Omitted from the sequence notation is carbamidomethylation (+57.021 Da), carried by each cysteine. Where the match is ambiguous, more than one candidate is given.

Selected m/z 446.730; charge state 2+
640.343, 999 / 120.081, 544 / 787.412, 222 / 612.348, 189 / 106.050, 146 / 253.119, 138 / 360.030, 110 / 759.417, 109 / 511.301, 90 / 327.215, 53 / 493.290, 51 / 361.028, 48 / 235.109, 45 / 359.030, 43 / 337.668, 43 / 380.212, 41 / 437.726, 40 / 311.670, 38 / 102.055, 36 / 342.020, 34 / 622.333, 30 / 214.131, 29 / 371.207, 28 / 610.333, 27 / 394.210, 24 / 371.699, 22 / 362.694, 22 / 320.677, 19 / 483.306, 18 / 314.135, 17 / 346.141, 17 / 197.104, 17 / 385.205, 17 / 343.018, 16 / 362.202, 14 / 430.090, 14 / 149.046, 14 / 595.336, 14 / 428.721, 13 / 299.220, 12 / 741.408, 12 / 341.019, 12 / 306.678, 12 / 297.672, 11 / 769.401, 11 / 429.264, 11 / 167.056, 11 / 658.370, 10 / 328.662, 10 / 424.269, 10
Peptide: GRLPSEFS
How sure: 99%
Mods: none
Chemical formula: C39H61N11O13
Calculated monoisotopic mass: 891.4450 Da
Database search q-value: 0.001
Protein's organism: Homo sapiens
Observed mass: 891.445 Da
Peptide ends: one end was not made by the enzyme
Ions assigned:
106.050,y1
253.119,y2
214.131,b2
327.215,b3
424.269,b4
511.301,b5
640.343,b6
320.677,b6++
787.412,b7
394.210,b7++
235.109,y2-H2O
197.104,b2-NH3
493.290,b5-H2O
622.333,b6-H2O
311.670,b6-H2O++
769.401,b7-H2O
385.205,b7-H2O++
299.220,a3
483.306,a5
612.348,a6
759.417,a7
437.726,precursor-H2O++
314.135,internal-PSE
102.055,imm(E)
120.081,imm(F)

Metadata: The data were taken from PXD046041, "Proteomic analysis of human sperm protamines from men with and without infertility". The sample analysed here came from Homo sapiens. Sample details: material: sperm; extract: acid-extracted protamines, gel bands of protamine 1 and 2. The digesting enzyme was trypsin. The mass spectrometer used for acquisition was Orbitrap Fusion Lumos.